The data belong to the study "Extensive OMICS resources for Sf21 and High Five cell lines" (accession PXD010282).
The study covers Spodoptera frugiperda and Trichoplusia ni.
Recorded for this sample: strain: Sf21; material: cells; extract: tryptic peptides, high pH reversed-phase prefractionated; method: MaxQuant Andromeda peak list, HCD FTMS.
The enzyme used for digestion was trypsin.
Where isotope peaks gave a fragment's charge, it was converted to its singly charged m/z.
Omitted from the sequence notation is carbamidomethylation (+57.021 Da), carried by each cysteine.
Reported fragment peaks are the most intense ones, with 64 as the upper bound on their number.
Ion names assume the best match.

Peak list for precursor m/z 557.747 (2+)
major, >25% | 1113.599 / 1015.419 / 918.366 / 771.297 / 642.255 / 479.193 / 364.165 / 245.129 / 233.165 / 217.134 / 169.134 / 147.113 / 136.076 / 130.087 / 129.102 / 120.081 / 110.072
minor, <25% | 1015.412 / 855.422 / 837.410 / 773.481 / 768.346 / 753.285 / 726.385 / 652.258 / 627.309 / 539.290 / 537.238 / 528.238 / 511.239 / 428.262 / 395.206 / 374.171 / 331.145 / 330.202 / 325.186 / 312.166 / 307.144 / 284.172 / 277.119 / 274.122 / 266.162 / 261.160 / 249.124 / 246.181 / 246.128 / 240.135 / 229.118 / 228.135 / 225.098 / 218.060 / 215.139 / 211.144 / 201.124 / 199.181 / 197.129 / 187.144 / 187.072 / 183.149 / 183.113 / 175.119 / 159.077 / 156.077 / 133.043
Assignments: {"147.113": "y1", "307.144": "y2", "364.165": "y3", "479.193": "y4", "642.255": "y5", "771.297": "y6", "918.366": "y7", "1015.419": "y8", "197.129": "b2", "129.102": "y1-H2O", "130.087": "y1-NH3", "753.285": "y6-H2O", "169.134": "a2", "217.134": "PF-CO internal", "218.060": "GC internal", "245.129": "PF internal", "249.124": "FE-CO internal", "277.119": "FE internal", "374.171": "PFE internal", "537.238": "PFEY internal", "652.258": "PFEYD internal", "120.081": "imm F", "133.043": "imm C(cam)", "136.076": "imm Y"}
Proposed peptides:
* VPFEYDGCK: high
Mods: only the fixed ones
Monoisotopic mass: 1113.4801 Da
Bond coverage: 8 of 8
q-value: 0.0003
Order not fixed by the main ion series: none